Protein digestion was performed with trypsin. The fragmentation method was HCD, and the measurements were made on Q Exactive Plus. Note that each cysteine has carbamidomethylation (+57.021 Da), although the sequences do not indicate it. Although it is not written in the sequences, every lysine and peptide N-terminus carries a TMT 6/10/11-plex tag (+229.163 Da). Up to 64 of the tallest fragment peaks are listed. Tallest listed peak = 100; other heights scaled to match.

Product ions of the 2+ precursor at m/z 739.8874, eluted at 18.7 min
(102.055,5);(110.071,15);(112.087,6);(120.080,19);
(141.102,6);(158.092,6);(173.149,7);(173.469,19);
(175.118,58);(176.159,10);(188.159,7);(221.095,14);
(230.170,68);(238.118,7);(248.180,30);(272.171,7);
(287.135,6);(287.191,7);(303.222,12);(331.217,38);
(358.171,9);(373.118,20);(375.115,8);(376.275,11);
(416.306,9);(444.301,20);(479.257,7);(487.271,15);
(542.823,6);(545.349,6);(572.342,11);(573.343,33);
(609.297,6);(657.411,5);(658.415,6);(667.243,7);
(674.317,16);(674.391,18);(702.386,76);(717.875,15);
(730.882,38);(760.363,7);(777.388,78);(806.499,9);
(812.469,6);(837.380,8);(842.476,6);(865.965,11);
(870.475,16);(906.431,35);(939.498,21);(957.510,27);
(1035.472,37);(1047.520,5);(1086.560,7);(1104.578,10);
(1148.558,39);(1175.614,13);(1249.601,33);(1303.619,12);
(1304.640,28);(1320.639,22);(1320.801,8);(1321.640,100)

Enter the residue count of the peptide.
Residue count: 11.

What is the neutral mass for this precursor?
It is 1477.760 Da, since (m/z − 1.00728) × 2 gives that value.

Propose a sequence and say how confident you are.
1) TIEEPASFAER [99%]

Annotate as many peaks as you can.
y1+ (175.118), y5+ (609.297), y7+ (777.388), y8+ (906.431), y9+ (1035.472), y10+ (1148.558), b1+ (331.217), b2+ (444.301), b3+ (573.343), b4+ (702.386), b6+ (870.475), b7+ (957.510), b8+ (1104.578), b9+ (1175.614), y1-NH3+ (158.092), y2-NH3+ (287.135), y3-NH3+ (358.171), y7-NH3+ (760.363), b7-H2O+ (939.498), b8-H2O+ (1086.560), a1+ (303.222), a2+ (416.306), a3+ (545.349), a4+ (674.391), a6+ (842.476), p-H2O++ (730.882), imm E (102.055), imm R-NH3 (112.087), imm F (120.080), intact tag (230.170)